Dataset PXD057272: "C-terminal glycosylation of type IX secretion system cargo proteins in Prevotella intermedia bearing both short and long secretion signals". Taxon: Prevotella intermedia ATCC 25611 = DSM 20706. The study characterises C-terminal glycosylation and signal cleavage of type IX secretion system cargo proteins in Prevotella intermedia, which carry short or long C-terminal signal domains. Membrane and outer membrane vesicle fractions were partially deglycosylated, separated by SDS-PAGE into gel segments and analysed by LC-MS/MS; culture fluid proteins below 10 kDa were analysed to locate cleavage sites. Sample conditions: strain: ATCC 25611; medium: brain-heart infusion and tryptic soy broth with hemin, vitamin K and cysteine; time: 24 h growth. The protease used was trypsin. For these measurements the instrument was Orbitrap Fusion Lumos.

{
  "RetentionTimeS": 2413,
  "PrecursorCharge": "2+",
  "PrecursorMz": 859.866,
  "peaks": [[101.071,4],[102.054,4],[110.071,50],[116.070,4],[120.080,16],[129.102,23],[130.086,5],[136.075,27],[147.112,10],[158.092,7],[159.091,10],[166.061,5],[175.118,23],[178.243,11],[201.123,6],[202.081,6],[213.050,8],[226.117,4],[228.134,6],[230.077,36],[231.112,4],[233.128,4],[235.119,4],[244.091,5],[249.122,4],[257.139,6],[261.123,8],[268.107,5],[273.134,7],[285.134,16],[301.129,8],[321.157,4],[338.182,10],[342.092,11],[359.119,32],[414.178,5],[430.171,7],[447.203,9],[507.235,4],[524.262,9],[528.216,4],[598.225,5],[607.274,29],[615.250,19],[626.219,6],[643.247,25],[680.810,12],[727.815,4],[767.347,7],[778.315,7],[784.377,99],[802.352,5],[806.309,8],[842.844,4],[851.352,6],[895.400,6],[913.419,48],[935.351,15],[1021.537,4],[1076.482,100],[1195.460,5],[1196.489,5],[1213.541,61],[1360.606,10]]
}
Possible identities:
* DNEFHYEPYWYR (confidence 0.99)
Explained intensity: 87%
Peaks accounted for: {"102.05": "Imm-E", "110.07": "Imm-H", "120.08": "Imm-F", "136.08": "Imm-Y", "158.09": "y1-NH3", "159.09": "Imm-W", "175.12": "y1", "202.08": "a2", "213.05": "b2-NH3", "230.08": "b2", "233.13": "PY-CO internal", "244.09": "NE internal", "257.14": "FH-CO internal", "261.12": "PY internal", "273.13": "HY-CO internal", "285.13": "FH internal", "301.13": "HY internal", "321.16": "y2-NH3", "338.18": "y2", "342.09": "b3-NH3", "359.12": "b3", "414.18": "EFH internal", "430.17": "HYE internal", "447.20": "PYW internal", "507.24": "y3-NH3", "524.26": "y3", "528.22": "NEFH internal", "607.27": "y8++", "615.25": "a5", "626.22": "b5-NH3", "643.25": "b5", "680.81": "y9++", "767.35": "y5-NH3", "778.32": "a6", "784.38": "y5", "802.35": "y11++", "806.31": "b6", "851.35": "precursor-NH3++", "895.40": "y6-H2O", "913.42": "y6", "935.35": "b7", "1076.48": "y7", "1195.46": "b9", "1213.54": "y8", "1360.61": "y9"}